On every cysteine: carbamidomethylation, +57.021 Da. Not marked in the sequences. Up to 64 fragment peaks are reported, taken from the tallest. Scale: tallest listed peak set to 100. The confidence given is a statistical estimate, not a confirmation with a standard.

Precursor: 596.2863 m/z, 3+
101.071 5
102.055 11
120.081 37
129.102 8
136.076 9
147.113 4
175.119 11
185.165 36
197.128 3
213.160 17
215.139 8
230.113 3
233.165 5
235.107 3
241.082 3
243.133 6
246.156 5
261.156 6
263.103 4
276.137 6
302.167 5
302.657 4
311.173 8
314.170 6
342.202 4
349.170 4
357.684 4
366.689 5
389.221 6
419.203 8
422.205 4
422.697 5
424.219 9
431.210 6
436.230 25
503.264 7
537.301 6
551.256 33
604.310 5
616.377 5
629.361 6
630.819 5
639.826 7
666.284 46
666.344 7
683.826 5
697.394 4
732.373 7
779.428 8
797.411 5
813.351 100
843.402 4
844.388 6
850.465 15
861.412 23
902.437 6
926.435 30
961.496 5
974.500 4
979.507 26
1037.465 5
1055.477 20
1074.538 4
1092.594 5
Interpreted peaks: {"175.119": "y1 +R", "246.156": "y2 +A", "436.230": "y3 +W[Trp->Kynurenin]", "551.256": "y4 +D", "666.284": "y5 +D", "813.351": "y6 +F", "926.435": "y7 +I", "1055.477": "y8 +E", "276.137": "b2 +M[Oxidation]K", "389.221": "b3 +L", "503.264": "b4 +N", "604.310": "b5 +T", "302.657": "b5++", "732.373": "b6 +Q", "366.689": "b6++", "861.412": "b7 +E", "431.210": "b7++", "974.500": "b8 +I", "419.203": "y3-NH3", "1037.465": "y8-H2O", "243.133": "b4-H2O++", "357.684": "b6-H2O++", "797.411": "b7-CH4SO", "843.402": "b7-H2O", "844.388": "b7-NH3", "422.205": "b7-H2O++", "422.697": "b7-NH3++", "230.113": "int(TQ)", "235.107": "int(FD-CO)", "263.103": "int(FD)", "101.071": "Q immonium", "102.055": "E immonium", "120.081": "F immonium"}
Leading candidate: M[Oxidation]KLNTQEIFDDW[Trp->Kynurenin]AR (strong)
Modified residues: oxidation on M1 and oxidation to kynurenine on W12
Theoretical neutral mass: 1785.8356 Da
Cleavages seen: 12 of 13
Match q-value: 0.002
From protein: Cytoplasmic dynein 1 heavy chain 1 (DYNC1H1, Q14204)
Protein positions: 691-704
Measured neutral mass: 1785.837 Da

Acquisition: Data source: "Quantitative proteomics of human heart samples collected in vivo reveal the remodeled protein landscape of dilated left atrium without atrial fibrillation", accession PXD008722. The biological source of the sample is Homo sapiens. Sample details: material: right atrium biopsy; clinical group: mitral valve regurgitation; fraction: 11. Digested with trypsin. The fragmentation method was HCD, and the measurements were made on Q Exactive.